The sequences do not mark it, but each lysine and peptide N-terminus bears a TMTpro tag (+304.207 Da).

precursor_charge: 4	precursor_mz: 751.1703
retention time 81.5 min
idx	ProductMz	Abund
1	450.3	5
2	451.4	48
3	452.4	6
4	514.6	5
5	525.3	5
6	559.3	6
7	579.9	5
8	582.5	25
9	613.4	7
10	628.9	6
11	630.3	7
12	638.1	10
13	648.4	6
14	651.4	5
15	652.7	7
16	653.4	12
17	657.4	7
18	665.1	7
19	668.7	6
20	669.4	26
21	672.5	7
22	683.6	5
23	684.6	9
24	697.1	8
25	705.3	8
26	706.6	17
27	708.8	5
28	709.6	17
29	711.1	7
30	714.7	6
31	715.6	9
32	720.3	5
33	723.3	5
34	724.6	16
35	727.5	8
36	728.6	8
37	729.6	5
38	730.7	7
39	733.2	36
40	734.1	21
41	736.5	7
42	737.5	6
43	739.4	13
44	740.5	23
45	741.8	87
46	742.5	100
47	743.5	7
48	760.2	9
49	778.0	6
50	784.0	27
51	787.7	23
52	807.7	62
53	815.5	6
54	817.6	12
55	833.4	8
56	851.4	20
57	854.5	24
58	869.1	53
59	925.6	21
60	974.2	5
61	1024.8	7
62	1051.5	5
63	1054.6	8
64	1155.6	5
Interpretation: M[Oxidation]DAYNIIKYPLTTEAAMK (0.98)
Theoretical neutral mass: 3000.6486 Da
Intensity explained: 20%
From protein: IP17216p (RpL23a, A1A6X4)
Protein's organism: Drosophila melanogaster
Precursor neutral mass: 3000.652 Da
Peak assignments: 451.4 is y1, 582.5 is y2, 653.4 is y3, 724.6 is y4, 787.7 is b8^2, 869.1 is b9^2, 974.2 is b11^2, 1024.8 is b12^2

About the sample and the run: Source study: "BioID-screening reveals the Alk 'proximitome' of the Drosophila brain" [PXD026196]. The sample originates from Drosophila melanogaster. Experimental condition: material: larval brain; extract: streptavidin pull-down of biotinylated proteins. The protease here was trypsin. Instrument: Orbitrap Fusion Lumos, CID. MS2 resolution: low (0.5 m/z tolerance).